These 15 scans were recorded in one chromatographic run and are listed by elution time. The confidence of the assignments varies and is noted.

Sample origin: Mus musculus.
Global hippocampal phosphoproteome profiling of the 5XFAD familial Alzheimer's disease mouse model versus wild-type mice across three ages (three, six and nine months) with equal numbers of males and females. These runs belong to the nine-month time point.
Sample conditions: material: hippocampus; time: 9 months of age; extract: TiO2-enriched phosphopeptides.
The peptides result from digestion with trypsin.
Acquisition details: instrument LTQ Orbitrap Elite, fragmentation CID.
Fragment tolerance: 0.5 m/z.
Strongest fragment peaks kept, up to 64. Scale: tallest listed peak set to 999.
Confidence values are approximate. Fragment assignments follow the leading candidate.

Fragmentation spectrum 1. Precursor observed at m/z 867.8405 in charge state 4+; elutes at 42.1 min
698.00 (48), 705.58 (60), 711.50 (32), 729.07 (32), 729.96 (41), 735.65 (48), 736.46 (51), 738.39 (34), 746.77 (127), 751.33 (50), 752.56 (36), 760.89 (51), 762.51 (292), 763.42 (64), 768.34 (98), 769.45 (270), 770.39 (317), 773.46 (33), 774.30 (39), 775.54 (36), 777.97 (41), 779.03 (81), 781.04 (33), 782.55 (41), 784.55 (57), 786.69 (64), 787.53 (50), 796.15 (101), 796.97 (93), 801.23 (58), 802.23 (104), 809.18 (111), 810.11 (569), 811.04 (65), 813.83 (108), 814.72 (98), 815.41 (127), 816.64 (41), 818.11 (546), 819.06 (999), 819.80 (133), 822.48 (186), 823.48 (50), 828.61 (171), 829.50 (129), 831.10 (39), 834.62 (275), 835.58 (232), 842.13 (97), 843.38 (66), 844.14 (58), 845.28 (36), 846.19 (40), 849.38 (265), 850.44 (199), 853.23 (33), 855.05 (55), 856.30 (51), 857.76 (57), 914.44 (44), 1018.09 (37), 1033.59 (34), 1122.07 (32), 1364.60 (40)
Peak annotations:
768.34  b6-NH3
914.44  b7
Suggested sequence: [Gln->pyro-Glu]-QQEC[Carbamidomethyl]QQESQQEC[Carbamidomethyl]QQESQQESQQESQQGSS, probability 60% / another sequence or form, probability 40%

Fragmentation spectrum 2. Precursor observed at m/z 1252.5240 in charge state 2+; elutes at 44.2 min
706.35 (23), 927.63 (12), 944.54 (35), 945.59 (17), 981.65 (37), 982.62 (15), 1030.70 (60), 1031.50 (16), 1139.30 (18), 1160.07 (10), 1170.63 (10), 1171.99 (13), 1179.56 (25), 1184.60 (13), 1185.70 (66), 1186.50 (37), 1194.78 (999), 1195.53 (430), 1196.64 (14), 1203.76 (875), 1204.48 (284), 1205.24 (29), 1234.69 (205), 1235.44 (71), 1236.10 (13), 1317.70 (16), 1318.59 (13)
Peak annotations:
944.54  y8
945.59  y8 isotope
981.65  y17-H3PO4^2
1030.70  y17^2
1185.70  y10-NH3
1203.76  prec-H3PO4^2
1204.48  b11-H3PO4
Suggested sequence: EGEEPTVYS[Phospho]DDEEPKDETARK, probability 50% / EGEEPT[Phospho]VYSDDEEPKDETARK, probability 25% / EGEEPTVY[Phospho]SDDEEPKDETARK, probability 10% / another sequence or form, probability 15%
From protein: Membrane-associated progesterone receptor component 1 (Pgrmc1, O55022)

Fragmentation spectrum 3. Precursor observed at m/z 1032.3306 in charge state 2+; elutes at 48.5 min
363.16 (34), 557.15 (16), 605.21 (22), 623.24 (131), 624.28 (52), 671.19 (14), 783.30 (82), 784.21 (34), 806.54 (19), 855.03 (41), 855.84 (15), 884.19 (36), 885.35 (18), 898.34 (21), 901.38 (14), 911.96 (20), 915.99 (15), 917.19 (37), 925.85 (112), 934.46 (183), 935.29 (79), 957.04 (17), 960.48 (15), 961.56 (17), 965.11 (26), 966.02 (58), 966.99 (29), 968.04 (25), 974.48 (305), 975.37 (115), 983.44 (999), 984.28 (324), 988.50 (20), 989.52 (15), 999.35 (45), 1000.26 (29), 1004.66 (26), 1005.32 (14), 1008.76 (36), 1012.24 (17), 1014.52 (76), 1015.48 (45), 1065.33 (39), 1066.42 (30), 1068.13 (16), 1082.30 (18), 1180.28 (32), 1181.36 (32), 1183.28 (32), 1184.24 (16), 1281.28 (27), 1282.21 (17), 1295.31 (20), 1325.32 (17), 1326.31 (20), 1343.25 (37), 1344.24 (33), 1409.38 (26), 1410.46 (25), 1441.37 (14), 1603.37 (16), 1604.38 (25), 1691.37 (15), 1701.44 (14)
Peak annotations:
363.16  y3
557.15  b6-H3PO4
605.21  y5-H2O
623.24  y5
624.28  y5 isotope
671.19  b7-H3PO4
783.30  y6
784.21  y6 isotope
884.19  b8
885.35  b8 isotope
898.34  y7
901.38  b9-H3PO4
983.44  prec-H3PO4^2
999.35  b9
1000.26  b9 isotope
1065.33  y8
1066.42  y8 isotope
1082.30  y9-H3PO4
1180.28  y9
1183.28  b11-H3PO4
1184.24  b11-H3PO4 isotope
1281.28  b11
1282.21  b11 isotope
1295.31  y10
1343.25  b12-H3PO4
1344.24  b12-H3PO4 isotope
1409.38  y11
1410.46  y11 isotope
1441.37  b12
1603.37  b14-H3PO4
1701.44  b14
Suggested sequence: GSLDS[Phospho]DNDDS[Phospho]DC[Carbamidomethyl]PYSEK, probability 85% / GS[Phospho]LDSDNDDS[Phospho]DC[Carbamidomethyl]PYSEK, probability 15%
Modified residues: phosphorylation on S5, phosphorylation on S10 and carbamidomethylation on C12 | Formula: C74H112N20O43P2S | Theoretical neutral mass: 2062.6388 Da | From protein: Electrogenic sodium bicarbonate cotransporter 1 (Slc4a4, O88343)

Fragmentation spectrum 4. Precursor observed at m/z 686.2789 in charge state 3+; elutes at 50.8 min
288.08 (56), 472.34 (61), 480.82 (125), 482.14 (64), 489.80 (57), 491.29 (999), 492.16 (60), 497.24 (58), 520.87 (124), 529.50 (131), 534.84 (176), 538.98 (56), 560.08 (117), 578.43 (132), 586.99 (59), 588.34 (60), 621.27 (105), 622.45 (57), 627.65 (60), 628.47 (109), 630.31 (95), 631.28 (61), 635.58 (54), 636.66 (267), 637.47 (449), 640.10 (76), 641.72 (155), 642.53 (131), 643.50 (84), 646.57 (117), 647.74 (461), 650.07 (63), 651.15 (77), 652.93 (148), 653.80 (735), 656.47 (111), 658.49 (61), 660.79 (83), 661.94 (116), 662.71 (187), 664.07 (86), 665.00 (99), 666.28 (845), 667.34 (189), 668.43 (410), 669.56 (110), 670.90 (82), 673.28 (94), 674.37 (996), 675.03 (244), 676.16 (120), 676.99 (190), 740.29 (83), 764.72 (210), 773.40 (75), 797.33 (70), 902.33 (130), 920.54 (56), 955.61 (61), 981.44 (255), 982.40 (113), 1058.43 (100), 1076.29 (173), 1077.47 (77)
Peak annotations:
489.80  b9-H3PO4^2
491.29  y9^2
534.84  y10^2
578.43  y11^2 or b10-H2O^2
630.31  y6
653.80  prec-H3PO4^3
773.40  b6
797.33  y7
902.33  b7
920.54  b16^2
981.44  y9
982.40  y9 isotope
1058.43  b9-H2O
1076.29  b9
1077.47  b9 isotope
Suggested sequence: KDS[Phospho]FSQESSPSS[Phospho]PSDLAK, probability 55% / KDSFS[Phospho]QESSPSS[Phospho]PSDLAK, probability 30% / KDS[Phospho]FSQESSPSSPS[Phospho]DLAK, probability 5%
From protein: Protein piccolo (Pclo, Q9QYX7)

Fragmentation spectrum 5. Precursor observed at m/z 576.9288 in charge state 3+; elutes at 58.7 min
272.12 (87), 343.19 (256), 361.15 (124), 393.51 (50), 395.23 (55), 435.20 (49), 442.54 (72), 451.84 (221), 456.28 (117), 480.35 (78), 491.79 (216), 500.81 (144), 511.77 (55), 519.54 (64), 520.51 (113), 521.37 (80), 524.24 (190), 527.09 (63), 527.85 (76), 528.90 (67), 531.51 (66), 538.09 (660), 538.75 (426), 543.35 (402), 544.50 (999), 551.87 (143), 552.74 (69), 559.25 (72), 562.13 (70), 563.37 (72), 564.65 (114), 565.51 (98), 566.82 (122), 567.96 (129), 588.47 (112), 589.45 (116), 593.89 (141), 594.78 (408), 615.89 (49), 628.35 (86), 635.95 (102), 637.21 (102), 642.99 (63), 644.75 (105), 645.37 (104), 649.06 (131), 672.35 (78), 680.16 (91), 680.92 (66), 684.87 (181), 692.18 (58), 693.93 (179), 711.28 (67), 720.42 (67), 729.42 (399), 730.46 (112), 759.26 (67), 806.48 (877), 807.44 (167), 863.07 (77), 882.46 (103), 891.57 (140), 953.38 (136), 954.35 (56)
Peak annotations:
272.12  y2
343.19  y3
395.23  b7-H3PO4^2
451.84  b8-H3PO4^2
456.28  y4
480.35  b9-H3PO4^2
491.79  b8-H2O^2
500.81  b8^2
543.35  y5
544.50  prec-H3PO4^3
588.47  b11-H3PO4^2
593.89  b10^2
628.35  b11-H2O^2
637.21  b11^2
672.35  y6
684.87  b12-H2O^2
693.93  b12^2
729.42  y7 or b13^2
Suggested sequence: TRS[Phospho]PS[Phospho]PTLGESLAPR, probability 75% / T[Phospho]RSPS[Phospho]PTLGESLAPR, probability 10% / T[Phospho]RS[Phospho]PSPTLGESLAPR, probability 10%
From protein: Pleckstrin homology-like domain family B member 1 (Phldb1, Q6PDH0)

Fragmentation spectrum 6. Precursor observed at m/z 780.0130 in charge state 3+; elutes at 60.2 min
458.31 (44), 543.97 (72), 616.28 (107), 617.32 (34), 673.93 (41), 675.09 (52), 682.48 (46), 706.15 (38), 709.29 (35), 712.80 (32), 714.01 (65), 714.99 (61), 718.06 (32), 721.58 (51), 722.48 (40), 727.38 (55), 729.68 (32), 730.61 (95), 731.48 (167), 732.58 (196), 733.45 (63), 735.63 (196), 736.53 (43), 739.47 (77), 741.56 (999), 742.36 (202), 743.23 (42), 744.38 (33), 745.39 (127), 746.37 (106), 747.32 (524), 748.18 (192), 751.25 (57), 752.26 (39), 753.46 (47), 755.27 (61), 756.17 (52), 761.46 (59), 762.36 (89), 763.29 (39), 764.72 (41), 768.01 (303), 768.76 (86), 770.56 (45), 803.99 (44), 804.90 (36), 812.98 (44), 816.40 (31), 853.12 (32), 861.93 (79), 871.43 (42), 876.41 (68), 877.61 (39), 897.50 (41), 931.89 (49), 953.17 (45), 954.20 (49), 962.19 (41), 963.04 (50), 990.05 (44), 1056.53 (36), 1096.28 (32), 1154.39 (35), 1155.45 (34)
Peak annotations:
458.31  y4
616.28  y6
617.32  y6 isotope
727.38  y7-H2O
745.39  y7
747.32  prec-H3PO4^3
812.98  b15-H3PO4^2
876.41  y8
877.61  y8 isotope
1154.39  b11-H3PO4
Suggested sequence: LNDSDHQSSTS[Phospho]PLMEGTPTIK, probability 55% / LNDSDHQSS[Phospho]TSPLMEGTPTIK, probability 20% / LNDSDHQS[Phospho]STSPLMEGTPTIK, probability 10% / LNDSDHQSST[Phospho]SPLMEGTPTIK, probability 10%

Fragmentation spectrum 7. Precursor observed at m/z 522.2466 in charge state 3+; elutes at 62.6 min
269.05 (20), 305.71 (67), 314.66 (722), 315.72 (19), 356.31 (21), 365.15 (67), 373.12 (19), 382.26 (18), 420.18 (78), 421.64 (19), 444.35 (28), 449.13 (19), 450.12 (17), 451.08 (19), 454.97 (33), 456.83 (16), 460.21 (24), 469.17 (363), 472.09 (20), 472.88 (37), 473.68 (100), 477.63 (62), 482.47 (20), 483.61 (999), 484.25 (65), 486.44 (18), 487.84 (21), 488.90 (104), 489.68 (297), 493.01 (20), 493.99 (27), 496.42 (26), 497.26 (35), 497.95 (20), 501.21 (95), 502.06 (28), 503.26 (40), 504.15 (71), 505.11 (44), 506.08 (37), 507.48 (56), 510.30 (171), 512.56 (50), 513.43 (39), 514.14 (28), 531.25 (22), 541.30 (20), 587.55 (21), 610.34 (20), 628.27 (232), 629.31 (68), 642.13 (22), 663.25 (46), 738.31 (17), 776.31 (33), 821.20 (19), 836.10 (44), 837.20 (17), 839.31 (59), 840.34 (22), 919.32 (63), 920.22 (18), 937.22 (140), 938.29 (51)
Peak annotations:
314.66  y6^2
365.15  y7^2
420.18  b8-H3PO4^2
469.17  b8^2
489.68  prec-H3PO4^3
531.25  y5
628.27  y6
629.31  y6 isotope
738.31  b7-H3PO4
836.10  b7
837.20  b7 isotope
839.31  b8-H3PO4
840.34  b8-H3PO4 isotope
937.22  b8
938.29  b8 isotope
Suggested sequence: S[Phospho]PAEEELTPSAVVR, probability 99%
Modified residues: phosphorylation on S1 | Formula: C63H106N17O27P | Theoretical neutral mass: 1563.7182 Da | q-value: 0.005 | From protein: Pleckstrin homology domain-containing family A member 6 (Plekha6, Q7TQG1)

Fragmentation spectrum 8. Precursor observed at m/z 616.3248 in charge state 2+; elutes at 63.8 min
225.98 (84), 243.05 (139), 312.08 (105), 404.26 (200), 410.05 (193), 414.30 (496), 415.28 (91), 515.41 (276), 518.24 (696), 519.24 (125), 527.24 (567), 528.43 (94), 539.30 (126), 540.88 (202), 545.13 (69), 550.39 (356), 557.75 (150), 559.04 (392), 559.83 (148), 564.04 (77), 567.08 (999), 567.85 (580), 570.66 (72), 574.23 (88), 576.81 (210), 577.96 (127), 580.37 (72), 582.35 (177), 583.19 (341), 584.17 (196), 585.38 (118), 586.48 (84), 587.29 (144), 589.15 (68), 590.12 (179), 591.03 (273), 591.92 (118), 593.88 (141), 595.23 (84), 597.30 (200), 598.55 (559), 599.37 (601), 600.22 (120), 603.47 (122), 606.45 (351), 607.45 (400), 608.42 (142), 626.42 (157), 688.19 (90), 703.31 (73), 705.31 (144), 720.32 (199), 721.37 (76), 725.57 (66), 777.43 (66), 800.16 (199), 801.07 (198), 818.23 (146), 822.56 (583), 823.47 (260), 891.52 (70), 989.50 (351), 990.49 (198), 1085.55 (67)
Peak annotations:
225.98  b2-NH3
243.05  b2
312.08  b3-H3PO4
410.05  b3
414.30  y4
415.28  y4 isotope
527.24  y5
528.43  y5 isotope
567.08  prec-H3PO4^2
589.15  b5-NH3
606.45  b5
607.45  prec-H2O^2
626.42  y6
688.19  b6-NH3
705.31  b6
720.32  b7-H3PO4
721.37  b7-H3PO4 isotope
725.57  y7
777.43  b8-H3PO4
818.23  b7
822.56  y8
823.47  y8 isotope
891.52  y9-H3PO4
989.50  y9
990.49  y9 isotope
1085.55  b10
Suggested sequence: NQS[Phospho]PVVLGPIK, probability 99%
Modified residues: phosphorylation on S3 | Formula: C52H91N14O18P | Theoretical neutral mass: 1230.6373 Da | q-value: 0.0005 | From protein: Microtubule-associated protein 6 (Map6, Q7TSJ2)

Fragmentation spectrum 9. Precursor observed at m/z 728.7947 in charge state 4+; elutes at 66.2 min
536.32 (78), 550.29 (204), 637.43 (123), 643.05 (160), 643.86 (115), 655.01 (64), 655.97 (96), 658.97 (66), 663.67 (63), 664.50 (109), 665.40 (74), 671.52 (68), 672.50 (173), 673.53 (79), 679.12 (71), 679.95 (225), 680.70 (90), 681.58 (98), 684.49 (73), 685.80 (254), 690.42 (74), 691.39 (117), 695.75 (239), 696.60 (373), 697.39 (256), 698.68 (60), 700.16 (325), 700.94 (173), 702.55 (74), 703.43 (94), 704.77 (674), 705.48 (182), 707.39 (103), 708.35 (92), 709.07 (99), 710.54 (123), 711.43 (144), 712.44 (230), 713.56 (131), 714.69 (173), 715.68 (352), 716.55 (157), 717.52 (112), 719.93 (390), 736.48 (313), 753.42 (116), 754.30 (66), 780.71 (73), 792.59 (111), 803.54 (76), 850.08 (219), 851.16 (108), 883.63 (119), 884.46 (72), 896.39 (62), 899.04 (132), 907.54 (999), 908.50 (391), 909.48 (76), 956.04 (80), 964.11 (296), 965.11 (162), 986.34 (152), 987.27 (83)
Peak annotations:
672.50  b12-H3PO4^2
704.77  prec-H3PO4^4
710.54  y6
736.48  y13^2
850.08  y15^2
896.39  y8
907.54  y16^2
964.11  y17^2
986.34  b8
987.27  b8 isotope
Suggested sequence: MNC[Carbamidomethyl]S[Phospho]PTSQIDNIGEEEMDASTTHHK, probability 80% / MNC[Carbamidomethyl]SPTS[Phospho]QIDNIGEEEMDASTTHHK, probability 15% / MNC[Carbamidomethyl]SPT[Phospho]SQIDNIGEEEMDASTTHHK, probability 5%
From protein: RAC-gamma serine/threonine-protein kinase (Akt3, Q9WUA6)

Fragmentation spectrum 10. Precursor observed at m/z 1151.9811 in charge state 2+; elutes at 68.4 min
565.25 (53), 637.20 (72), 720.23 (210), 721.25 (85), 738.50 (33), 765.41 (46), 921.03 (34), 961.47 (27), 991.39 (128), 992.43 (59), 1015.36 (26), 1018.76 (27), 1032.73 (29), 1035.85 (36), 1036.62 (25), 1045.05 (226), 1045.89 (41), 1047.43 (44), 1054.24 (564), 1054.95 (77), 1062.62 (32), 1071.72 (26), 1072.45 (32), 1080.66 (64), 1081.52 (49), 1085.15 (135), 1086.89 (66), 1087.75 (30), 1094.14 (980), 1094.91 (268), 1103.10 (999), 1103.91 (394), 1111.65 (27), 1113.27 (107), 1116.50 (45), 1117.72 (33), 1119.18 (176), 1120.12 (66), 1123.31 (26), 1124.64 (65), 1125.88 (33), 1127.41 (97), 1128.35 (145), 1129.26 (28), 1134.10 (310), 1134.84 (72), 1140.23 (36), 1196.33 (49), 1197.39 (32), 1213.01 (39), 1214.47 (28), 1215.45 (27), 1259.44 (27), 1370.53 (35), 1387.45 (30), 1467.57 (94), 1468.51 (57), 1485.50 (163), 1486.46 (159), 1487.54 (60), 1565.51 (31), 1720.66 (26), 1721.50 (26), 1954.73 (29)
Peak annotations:
565.25  y5
637.20  b6
720.23  b7-H3PO4
721.25  b7-H3PO4 isotope
765.41  y7
991.39  y9
992.43  y9 isotope
1047.43  b10-H3PO4
1103.10  prec-H3PO4^2
1127.41  b10-H2O
1128.35  b10-NH3
1129.26  b10-NH3 isotope
1214.47  b11-H3PO4
1215.45  b11-H3PO4 isotope
1259.44  y11
1370.53  y12-H2O
1387.45  y13-H3PO4
1467.57  y13-H2O
1485.50  y13
1486.46  y13 isotope
1720.66  b15-H2O
1721.50  b15-H2O isotope
1954.73  b17-H2O
Suggested sequence: HEGLAET[Phospho]PETS[Phospho]PESLSFSPK, probability 35% / HEGLAETPET[Phospho]S[Phospho]PESLSFSPK, probability 30% / HEGLAETPETS[Phospho]PES[Phospho]LSFSPK, probability 15% / another sequence or form, probability 20%

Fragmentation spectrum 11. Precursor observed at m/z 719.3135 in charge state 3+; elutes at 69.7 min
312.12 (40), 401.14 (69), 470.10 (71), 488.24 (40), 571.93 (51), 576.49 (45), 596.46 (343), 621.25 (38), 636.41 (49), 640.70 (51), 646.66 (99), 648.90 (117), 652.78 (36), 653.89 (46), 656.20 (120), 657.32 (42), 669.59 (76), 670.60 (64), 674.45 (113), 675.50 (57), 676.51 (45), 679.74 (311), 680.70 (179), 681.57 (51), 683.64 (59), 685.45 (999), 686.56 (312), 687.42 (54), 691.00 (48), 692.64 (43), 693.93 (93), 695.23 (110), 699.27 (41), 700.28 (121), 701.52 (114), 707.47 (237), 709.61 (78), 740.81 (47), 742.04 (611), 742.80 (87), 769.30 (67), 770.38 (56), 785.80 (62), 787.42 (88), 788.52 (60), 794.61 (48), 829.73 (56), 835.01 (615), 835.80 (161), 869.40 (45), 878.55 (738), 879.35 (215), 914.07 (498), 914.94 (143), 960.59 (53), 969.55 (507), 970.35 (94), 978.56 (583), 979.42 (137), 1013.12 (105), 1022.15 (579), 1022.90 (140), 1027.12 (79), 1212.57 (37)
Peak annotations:
312.12  b3-H2O
401.14  b4
488.24  b5
636.41  y11-H3PO4^2
656.20  b6-H2O
657.32  b6-H2O isotope
674.45  b6
675.50  b6 isotope
685.45  y11^2
742.04  y12^2
769.30  b7-H2O
785.80  y13-H3PO4^2
787.42  b7
835.01  y13^2
878.55  y14^2
914.07  y15^2
969.55  y16-H2O^2
978.56  y16^2
1013.12  y17-H2O^2
1022.15  y17^2
Suggested sequence: ISEASWLPEEHYSSS[Phospho]PEK, probability 45% / ISEASWLPEEHY[Phospho]SSSPEK, probability 20% / ISEASWLPEEHYS[Phospho]SSPEK, probability 15% / ISEASWLPEEHYSS[Phospho]SPEK, probability 15%
From protein: DmX-like protein 1 (Dmxl1, Q6PNC0)

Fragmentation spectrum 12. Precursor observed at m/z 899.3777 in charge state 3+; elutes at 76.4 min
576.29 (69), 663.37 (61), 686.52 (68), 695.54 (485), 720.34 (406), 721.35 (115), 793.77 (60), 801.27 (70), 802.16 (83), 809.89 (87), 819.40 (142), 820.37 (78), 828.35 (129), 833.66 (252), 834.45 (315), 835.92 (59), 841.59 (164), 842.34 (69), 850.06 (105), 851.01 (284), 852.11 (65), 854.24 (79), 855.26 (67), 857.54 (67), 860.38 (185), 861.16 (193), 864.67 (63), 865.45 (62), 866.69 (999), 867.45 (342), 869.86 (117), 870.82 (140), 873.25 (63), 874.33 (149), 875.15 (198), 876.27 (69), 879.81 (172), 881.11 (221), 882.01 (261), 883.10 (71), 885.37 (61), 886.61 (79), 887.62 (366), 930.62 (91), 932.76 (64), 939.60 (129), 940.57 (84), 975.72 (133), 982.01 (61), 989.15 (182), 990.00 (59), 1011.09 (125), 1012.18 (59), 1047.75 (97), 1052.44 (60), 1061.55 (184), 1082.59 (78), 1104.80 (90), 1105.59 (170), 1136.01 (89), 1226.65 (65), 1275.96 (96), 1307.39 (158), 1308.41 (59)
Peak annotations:
576.29  y6
663.37  y7
695.54  y15^2
720.34  y8
721.35  y8 isotope
819.40  y9
820.37  y9 isotope
833.66  b17-H3PO4^2
866.69  prec-H3PO4^3
939.60  b18^2
975.72  y19^2
989.15  b19^2
1011.09  y20^2
1047.75  y11 or b22-H3PO4^2
1061.55  y21^2
1104.80  y22^2
1226.65  b26-H3PO4^2
1275.96  b26^2
1307.39  b12
1308.41  b12 isotope
Suggested sequence: SDDGLSTAS[Phospho]S[Phospho]PEPGTSDLVGSASSALK, probability 40% / SDDGLS[Phospho]TASS[Phospho]PEPGTSDLVGSASSALK, probability 10% / SDDGLST[Phospho]ASS[Phospho]PEPGTSDLVGSASSALK, probability 10% / S[Phospho]DDGLSTASS[Phospho]PEPGTSDLVGSASSALK, probability 10% / another sequence or form, probability 30%

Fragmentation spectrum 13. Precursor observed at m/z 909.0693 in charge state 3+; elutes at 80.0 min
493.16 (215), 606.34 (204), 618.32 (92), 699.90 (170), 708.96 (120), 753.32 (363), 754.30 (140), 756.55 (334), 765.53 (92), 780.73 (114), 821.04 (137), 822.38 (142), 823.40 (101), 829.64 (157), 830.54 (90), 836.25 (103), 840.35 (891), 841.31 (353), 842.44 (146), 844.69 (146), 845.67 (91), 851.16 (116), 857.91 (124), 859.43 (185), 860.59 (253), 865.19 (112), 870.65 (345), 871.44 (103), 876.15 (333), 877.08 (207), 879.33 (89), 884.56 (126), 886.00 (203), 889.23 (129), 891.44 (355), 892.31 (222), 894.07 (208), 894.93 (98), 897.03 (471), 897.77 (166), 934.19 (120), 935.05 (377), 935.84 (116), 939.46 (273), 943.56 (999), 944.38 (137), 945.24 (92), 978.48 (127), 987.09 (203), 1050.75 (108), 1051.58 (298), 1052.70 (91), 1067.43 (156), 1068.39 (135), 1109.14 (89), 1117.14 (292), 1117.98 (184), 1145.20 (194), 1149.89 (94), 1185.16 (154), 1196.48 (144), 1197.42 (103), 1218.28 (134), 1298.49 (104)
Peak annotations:
493.16  y5
606.34  y6
699.90  b13-H2O^2
708.96  b13^2
753.32  y7
756.55  b14-H2O^2
765.53  b14^2
821.04  y15^2 or b15-H2O^2
822.38  y8-H2O
840.35  y8
841.31  y8 isotope
876.15  prec-H3PO4^3
894.07  b16^2
939.46  y9
943.56  b17^2
987.09  b18^2
1051.58  b19-H2O^2
1067.43  y10 or b10-H2O
1117.14  b20^2
1196.48  y11
1197.42  y11 isotope
1218.28  b22^2
Suggested sequence: QPPS[Phospho]PQGSPEDDTLEQVSFLDSSGK, probability 70% / QPPSPQGS[Phospho]PEDDTLEQVSFLDSSGK, probability 20%
From protein: 480-kDa ankyrinG (Ank3, W6PPR4)

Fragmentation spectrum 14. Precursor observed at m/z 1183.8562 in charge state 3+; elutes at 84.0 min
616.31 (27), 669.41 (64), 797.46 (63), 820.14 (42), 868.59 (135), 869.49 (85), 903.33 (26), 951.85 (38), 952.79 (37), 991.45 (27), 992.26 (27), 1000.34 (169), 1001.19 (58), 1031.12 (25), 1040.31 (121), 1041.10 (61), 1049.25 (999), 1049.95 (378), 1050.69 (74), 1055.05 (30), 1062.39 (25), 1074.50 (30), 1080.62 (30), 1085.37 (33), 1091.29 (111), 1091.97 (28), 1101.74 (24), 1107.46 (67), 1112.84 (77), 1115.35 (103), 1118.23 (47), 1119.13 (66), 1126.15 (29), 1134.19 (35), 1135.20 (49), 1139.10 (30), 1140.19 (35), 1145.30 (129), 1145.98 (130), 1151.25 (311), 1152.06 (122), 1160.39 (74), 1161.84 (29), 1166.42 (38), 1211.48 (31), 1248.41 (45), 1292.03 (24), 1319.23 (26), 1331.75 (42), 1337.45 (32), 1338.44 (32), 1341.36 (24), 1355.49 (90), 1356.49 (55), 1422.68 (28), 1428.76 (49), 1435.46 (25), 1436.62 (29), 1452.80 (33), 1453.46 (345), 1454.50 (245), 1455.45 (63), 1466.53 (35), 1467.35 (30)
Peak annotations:
669.41  y5
797.46  y6
868.59  y16^2
1000.34  y19-H3PO4^2 or y18^2
1040.31  y19-H2O^2
1049.25  y19^2
1050.69  y9-H2O
1151.25  prec-H3PO4^3
1331.75  y24^2
1355.49  b13-H3PO4
1356.49  b13-H3PO4 isotope
1435.46  b13-H2O
1453.46  b13
1454.50  b13 isotope
Suggested sequence: LSEEGQEDS[Phospho]GPEDPPS[Phospho]PPTGTLTTAVQPFHLR, probability 45% / LS[Phospho]EEGQEDSGPEDPPS[Phospho]PPTGTLTTAVQPFHLR, probability 45%
From protein: U5 small nuclear ribonucleoprotein TSSC4 (Tssc4, Q9JHE7)

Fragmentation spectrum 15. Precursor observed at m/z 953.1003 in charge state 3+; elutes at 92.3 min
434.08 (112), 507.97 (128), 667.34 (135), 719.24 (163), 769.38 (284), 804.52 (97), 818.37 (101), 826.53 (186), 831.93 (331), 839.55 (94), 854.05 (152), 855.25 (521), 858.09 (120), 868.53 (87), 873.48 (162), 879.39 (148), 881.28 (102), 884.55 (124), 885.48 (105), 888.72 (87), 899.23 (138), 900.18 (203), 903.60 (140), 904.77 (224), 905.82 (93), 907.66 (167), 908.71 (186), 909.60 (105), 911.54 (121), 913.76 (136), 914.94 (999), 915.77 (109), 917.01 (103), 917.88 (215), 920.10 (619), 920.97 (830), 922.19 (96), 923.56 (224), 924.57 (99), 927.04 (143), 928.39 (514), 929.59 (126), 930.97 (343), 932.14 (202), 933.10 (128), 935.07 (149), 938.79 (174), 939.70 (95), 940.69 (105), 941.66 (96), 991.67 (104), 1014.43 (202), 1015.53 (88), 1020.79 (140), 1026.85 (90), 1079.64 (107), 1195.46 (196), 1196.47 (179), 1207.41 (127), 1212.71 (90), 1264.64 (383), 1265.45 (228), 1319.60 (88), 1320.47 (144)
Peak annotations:
434.08  y4
719.24  y7
769.38  y14^2
818.37  y8
831.93  b14^2
873.48  b15-H3PO4^2 or y16-H2O^2
899.23  b8-H3PO4
920.10  prec-H3PO4^3
930.97  y17^2
1014.43  y10
1015.53  y10 isotope
1020.79  b18-H3PO4^2 or b17^2
1195.46  y11
1196.47  y11 isotope
1207.41  b10
1212.71  b21^2
1264.64  y22^2
1320.47  b11
Suggested sequence: SLEPC[Carbamidomethyl]DNT[Phospho]PIIDNIT[Phospho]PVVDGISAEK, probability 60% / S[Phospho]LEPC[Carbamidomethyl]DNTPIIDNIT[Phospho]PVVDGISAEK, probability 25%